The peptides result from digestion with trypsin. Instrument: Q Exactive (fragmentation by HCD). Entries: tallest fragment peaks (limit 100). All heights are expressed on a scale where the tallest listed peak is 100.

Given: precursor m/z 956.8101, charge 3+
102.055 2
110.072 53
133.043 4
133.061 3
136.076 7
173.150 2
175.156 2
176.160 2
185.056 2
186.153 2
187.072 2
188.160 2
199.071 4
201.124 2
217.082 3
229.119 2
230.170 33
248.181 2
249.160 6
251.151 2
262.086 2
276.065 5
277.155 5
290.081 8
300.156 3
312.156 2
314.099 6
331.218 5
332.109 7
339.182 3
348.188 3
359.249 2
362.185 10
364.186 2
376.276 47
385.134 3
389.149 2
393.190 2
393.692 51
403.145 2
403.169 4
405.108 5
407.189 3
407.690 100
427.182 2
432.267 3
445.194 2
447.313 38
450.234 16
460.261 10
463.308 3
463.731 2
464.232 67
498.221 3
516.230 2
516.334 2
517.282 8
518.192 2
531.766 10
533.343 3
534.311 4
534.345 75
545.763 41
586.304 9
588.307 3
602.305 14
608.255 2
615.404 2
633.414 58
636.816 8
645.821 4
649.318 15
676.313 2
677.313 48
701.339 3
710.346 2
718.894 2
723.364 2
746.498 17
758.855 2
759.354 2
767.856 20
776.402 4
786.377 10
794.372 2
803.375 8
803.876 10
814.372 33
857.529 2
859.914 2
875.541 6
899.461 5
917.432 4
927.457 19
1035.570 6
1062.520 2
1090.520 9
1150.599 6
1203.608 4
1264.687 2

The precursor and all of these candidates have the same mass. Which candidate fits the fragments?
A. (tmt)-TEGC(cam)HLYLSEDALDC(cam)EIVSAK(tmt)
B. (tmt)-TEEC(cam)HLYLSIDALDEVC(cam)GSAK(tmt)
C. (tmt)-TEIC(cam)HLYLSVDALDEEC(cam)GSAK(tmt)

Answer: A
Ion types: b and y; matched: 26 for A, 5 for B and 5 for C.

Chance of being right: 99%
Peak assignments: 102.055 = E immonium | 110.072 = H immonium | 133.043 = C(cam) immonium | 136.076 = Y immonium | 187.072 = internal EG | 199.071 = internal SE-H2O | 201.124 = internal LS | 217.082 = internal SE | 229.119 = internal LD | 230.170 = tag ion | 249.160 = internal LY-CO | 251.151 = internal HL | 262.086 = internal C(cam)E-CO | 276.065 = internal DC(cam) | 277.155 = internal LY | 290.081 = internal C(cam)E | 300.156 = internal DAL | 314.099 = internal SED-H2O | 331.218 = b1 | 332.109 = internal SED | 359.249 = y1-NH3 | 364.186 = internal YLS | 376.276 = y1 | 389.149 = internal LDC(cam) | 403.145 = internal SEDA | 405.108 = internal DC(cam)E | 407.690 = b5++ | 432.267 = a2 | 445.194 = internal LSED | 447.313 = y2 | 460.261 = b2 | 464.232 = b6++ | 516.334 = y3-H2O | 517.282 = b3 | 518.192 = internal LDC(cam)E | 534.345 = y3 | 545.763 = b7++ | 602.305 = b8++ | 615.404 = y4-H2O | 633.414 = y4 | 636.816 = b9-H2O++ | 645.821 = b9++ | 649.318 = a4 | 677.313 = b4 | 701.339 = b10-H2O++ | 710.346 = b10++ | 746.498 = y5 | 758.855 = b11-H2O++ | 759.354 = b11-H2O++ 13C | 767.856 = b11++ | 786.377 = a5 | 794.372 = b12-H2O++ | 803.375 = b12++ | 803.876 = b12++ 13C | 814.372 = b5 | 857.529 = y6-H2O | 859.914 = b13++ | 875.541 = y6 | 899.461 = a6 | 917.432 = b14++ | 927.457 = b6 | 1035.570 = y7 | 1062.520 = a7 | 1090.520 = b7 | 1150.599 = y8 | 1203.608 = b8